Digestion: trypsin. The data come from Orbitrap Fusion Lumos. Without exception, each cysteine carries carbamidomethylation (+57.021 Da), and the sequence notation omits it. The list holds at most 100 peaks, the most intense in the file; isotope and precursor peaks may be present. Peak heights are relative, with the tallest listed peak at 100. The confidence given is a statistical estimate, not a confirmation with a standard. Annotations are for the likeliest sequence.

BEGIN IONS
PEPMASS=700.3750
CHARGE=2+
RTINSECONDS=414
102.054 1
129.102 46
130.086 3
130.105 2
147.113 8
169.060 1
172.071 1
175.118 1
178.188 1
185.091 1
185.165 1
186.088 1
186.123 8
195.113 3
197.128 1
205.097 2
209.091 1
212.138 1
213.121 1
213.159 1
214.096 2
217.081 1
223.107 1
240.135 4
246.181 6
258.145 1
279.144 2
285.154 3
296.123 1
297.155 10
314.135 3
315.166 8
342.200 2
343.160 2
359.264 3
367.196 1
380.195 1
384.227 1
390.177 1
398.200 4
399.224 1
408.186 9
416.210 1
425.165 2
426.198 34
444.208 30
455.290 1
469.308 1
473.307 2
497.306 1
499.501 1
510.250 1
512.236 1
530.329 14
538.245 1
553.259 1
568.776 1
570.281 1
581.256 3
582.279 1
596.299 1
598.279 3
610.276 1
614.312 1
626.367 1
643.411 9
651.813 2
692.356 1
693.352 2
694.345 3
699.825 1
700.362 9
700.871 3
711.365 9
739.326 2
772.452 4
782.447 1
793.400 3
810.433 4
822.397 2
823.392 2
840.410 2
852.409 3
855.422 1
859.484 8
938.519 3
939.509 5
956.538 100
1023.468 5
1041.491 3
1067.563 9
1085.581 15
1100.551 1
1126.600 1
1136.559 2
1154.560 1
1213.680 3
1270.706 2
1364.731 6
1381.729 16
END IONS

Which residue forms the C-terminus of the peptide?
The residue is lysine (K).

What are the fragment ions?
956.54	y9
129.10	y1-H2O
426.20	b4-H2O
444.21	b4
1085.58	y10
530.33	y5
297.16	b3-H2O
643.41	y6
1067.56	y10-H2O
147.11	y1
859.48	y8
186.12	int. GK
315.17	b3
246.18	y2
939.51	y9-NH3
1023.47	b10-H2O
240.14	int. KE-H2O
772.45	y7
938.52	y9-H2O
285.15	int. IGN
1041.49	b10
598.28	int. PSEIGN
130.09	y1-NH3
314.14	int. EPS
852.41	b8-H2O
1213.68	y11
359.26	y3
739.33	b7-H2O
1270.71	y12
1136.56	b11-H2O
130.11	y1-H2O iso1
473.31	y4
416.21	a4
169.06	b2-H2O
258.15	int. KE
1154.56	b11
610.28	b6-H2O
217.08	int. SE
185.09	int. PS
172.07	int. GN
296.12	int. EPS-H2O
512.24	b10-H2O^2
213.16	int. LV
568.78	b11-H2O^2
185.17	int. LV-CO
102.05	a1

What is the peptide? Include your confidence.
EGKEPSEIGNLVK, confident

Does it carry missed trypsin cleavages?
1; cleavage was missed after K3.

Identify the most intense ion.
The peak at m/z 956.538 is assigned to y9, which represents the last 9 residues (PSEIGNLVK), charge 1+.

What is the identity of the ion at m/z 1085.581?
The ion y10 accounts for m/z 1085.581: the last 10 residues (EPSEIGNLVK), charge 1+.

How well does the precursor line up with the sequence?
Calc. m/z 700.3750, error 0.0 ppm.